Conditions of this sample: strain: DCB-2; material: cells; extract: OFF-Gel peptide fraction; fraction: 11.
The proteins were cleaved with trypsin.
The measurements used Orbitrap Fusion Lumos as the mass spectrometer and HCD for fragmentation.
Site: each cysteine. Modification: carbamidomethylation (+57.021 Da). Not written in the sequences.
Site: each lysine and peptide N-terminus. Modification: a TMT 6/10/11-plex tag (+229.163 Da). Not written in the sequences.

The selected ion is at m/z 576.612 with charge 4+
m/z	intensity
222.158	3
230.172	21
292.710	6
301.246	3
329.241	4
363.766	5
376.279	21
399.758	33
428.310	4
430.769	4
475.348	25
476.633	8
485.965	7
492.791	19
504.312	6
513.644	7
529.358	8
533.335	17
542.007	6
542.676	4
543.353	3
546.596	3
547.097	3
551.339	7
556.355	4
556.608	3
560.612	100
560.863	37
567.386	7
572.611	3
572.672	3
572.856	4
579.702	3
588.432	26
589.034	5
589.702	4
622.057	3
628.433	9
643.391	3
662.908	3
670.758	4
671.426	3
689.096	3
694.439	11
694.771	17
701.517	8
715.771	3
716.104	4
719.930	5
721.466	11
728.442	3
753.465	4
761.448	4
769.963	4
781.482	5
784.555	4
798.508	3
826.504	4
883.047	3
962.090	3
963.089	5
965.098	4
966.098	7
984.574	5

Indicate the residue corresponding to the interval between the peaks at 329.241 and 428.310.
The step is 99.069; valine (V) has residue mass 99.068 and matches it.

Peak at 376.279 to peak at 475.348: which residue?
The match is valine (V): gap 99.069, residue mass 99.068.

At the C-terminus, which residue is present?
K, that is, lysine.

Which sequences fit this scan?
VVRVDADKNM[+15.9949]ILVK, 99%

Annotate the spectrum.
230.172 is whole tag | 292.710 is b3 2+ | 301.246 is a1 | 329.241 is b1 | 376.279 is y1 | 399.758 is b5 2+ | 428.310 is b2 | 475.348 is y2 | 485.965 is b9 3+ | 492.791 is b7 2+ | 560.612 is parent-CH4SO 4+ | 560.863 is parent-CH4SO 4+ isotope | 567.386 is b3-NH3 | 572.672 is b11 3+ | 588.432 is y3 | 643.391 is b13 3+ | 662.908 is b8-NH3 2+ | 671.426 is b8 2+ | 701.517 is y4 | 719.930 is b9-NH3 2+ | 721.466 is y9-CH4SO 2+ | 728.442 is b9 2+ | 753.465 is y9 2+ | 781.482 is b5-NH3 | 784.555 is y5-CH4SO | 798.508 is b5 | 984.574 is b7

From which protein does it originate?
Large ribosomal subunit protein uL3 (rplC, Q250N2), residues 179 to 192.

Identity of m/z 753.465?
At m/z 753.465 the ion is y9 2+, which denotes the last 9 residues (ADKNMILVK), charge 2+.

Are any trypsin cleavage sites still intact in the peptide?
Cleavage did not occur after R3 and K8; the total is 2.